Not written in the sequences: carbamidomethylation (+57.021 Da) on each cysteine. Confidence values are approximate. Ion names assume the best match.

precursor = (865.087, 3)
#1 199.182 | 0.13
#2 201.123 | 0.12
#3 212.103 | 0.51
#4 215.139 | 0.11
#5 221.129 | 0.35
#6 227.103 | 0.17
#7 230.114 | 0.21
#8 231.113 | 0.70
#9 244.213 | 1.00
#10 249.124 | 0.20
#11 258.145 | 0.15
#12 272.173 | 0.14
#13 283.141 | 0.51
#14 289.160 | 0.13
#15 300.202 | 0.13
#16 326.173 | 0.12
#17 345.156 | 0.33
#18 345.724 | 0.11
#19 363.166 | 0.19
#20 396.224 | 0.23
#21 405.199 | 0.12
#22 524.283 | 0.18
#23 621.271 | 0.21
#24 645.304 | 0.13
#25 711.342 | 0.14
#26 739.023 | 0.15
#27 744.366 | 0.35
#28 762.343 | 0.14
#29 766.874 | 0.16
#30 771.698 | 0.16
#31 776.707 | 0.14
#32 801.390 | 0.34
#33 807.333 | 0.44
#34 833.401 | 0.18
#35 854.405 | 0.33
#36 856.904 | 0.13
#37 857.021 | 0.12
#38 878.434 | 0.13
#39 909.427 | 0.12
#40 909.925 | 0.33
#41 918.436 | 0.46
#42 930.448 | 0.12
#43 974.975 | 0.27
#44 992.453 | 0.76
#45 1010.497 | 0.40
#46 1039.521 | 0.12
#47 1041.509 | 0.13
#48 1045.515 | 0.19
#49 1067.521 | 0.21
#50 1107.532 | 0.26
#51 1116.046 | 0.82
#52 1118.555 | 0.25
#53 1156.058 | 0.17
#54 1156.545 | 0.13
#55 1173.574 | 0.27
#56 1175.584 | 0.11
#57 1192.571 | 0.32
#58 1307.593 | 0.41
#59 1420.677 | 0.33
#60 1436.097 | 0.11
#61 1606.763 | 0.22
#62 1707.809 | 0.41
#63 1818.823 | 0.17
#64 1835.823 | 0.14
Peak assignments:
y3 +EEK 405.20
y5 +SE 621.27
y7 +GE 807.33
y9 +GK 992.45
y11 +SI 1192.57
y12 +D 1307.59
y13 +L 1420.68
y14 +W 1606.76
y15 +T 1707.81
y15^2 854.41
y16^2 +Q 918.44
y17^2 +L 974.98
y18^2 +A 1010.50
y19^2 +N 1067.52
y20^2 +P 1116.05
y20^3 744.37
b2 +FT 249.12
b3 +N 363.17
b6 +PNA 645.30
b10 1173.57
y2-H2O 258.15
y16-NH3 1818.82
y16-H2O^2 909.43
y16-NH3^2 909.93
y20-NH3^2 1107.53
b2-H2O 231.11
b3-H2O 345.16
b10-NH3 1156.55
a2 221.13
int SI 201.12
int NP 212.10
int QT 230.11
int PNA 283.14
int PNAL 396.22
int PNALQ 524.28
Match: FTNPNALQTWLDSIGKGESEEEK [99%]
Mods: none
Chemical formula: C113H173N29O41
Calculated mass: 2592.2344 Da
Explained intensity: 68%
Species: Entamoeba histolytica
Precursor neutral mass: 2592.239 Da

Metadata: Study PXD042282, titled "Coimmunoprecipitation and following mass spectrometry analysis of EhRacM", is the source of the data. The biological material was derived from Entamoeba histolytica HM-1:IMSS. Recorded for this sample: strain: HM-1:IMSS; material: trophozoites; genotype: HA-EhRacM overexpression; treatment: DSP crosslinking; medium: BIS medium; extract: anti-HA co-immunoprecipitation eluate. Proteolysis: trypsin. Run on Orbitrap Fusion Lumos.